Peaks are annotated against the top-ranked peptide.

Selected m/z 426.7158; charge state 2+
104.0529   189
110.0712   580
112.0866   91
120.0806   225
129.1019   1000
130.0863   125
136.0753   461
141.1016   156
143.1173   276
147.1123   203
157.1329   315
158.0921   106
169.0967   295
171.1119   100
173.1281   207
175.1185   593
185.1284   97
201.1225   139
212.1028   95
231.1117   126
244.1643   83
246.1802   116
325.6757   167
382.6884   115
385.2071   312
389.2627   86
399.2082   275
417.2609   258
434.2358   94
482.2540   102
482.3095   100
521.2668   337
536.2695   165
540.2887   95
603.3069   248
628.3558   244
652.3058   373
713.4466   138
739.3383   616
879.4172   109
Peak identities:
m/z 739.3383: y7
m/z 175.1185: y1
m/z 652.3058: y6
m/z 521.2668: y5
m/z 173.1281: a2
m/z 104.0529: Imm-M
m/z 201.1225: b2
m/z 158.0921: y1-NH3
m/z 434.2358: y4
m/z 112.0866: Imm-R-NH3
First choice: ISMSTTGR
Chance of being right: 99%
PTMs: none | Formula: C33H61N11O13S | Theoretical neutral mass: 851.4171 Da | Precursor error: -0.1 ppm | Intensity explained: 29% | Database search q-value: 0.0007 | Precursor neutral mass: 851.417 Da | Stretches of unproven order: T5-G7

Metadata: Digestion enzyme: trypsin. The instrument used was Q Exactive HF.